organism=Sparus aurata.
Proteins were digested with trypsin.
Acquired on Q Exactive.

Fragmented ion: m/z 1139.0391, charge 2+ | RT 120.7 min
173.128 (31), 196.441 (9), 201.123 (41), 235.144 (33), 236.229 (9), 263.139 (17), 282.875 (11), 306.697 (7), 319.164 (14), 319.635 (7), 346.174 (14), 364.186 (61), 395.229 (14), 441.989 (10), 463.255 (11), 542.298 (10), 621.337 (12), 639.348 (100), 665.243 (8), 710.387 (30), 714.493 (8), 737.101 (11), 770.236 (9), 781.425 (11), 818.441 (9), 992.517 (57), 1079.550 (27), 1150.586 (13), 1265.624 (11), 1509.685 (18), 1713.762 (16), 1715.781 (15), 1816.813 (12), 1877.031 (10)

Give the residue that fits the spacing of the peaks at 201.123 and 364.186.
The spacing of 163.063 matches tyrosine (Y), whose residue mass is 163.063.

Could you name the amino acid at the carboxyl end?
Lysine, K.

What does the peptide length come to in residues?
Residues: 21.

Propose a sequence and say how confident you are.
TVYVTGFDEDASPNAAPFTFK
Confidence: 99%

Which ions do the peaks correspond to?
173.128 → a2
201.123 → b2
235.144 → internal-VY-CO
263.139 → internal-VY
346.174 → b3-H2O
364.186 → b3
395.229 → y3
463.255 → b4
542.298 → y4
621.337 → y5-H2O
639.348 → y5
710.387 → y6
781.425 → y7
992.517 → y9
1079.550 → y10
1150.586 → y11
1265.624 → y12
1509.685 → y14
1713.762 → y16

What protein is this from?
Uncharacterized LOC115591284 (LOC115591284, A0A671UTC1), residues 631 to 651.